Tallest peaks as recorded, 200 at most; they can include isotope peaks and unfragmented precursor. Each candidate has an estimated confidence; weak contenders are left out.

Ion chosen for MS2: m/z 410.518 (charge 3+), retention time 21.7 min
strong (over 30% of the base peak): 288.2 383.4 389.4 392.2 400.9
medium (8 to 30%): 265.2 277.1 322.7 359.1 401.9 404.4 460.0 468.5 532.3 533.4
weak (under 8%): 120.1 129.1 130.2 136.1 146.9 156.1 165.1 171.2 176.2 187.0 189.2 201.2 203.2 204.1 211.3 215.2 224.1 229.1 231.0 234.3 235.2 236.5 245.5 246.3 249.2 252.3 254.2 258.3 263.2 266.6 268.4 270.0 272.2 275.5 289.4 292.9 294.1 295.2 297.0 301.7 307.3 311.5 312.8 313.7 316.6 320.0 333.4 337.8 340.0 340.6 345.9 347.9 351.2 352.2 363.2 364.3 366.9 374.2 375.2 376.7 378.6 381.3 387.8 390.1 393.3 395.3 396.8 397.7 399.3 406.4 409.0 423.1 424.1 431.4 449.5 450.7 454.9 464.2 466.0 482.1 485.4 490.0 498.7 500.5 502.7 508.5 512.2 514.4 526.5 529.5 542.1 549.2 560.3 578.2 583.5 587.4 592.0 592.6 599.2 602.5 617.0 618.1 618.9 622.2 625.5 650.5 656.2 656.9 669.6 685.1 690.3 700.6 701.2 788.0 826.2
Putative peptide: KEAEEEYGM[+15.9949]K [85%]
Mods: oxidation on M9 | Molecular formula: C51H80N12O21S | Share of listed intensity explained: 5%
Marked peaks: 514.4 is y4, 587.4 is b5, 359.1 is b6++, 468.5 is b8++, 277.1 is y2-NH3

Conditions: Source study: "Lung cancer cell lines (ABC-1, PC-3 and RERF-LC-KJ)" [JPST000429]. Sampled organism(s): Homo sapiens. Conditions of this sample: strain: ABC-1; material: cells; health: lung adenocarcinoma. The sample was digested using trypsin. Measured on LTQ Orbitrap (CID). Fragment masses are of low resolution, good to about 0.5 m/z.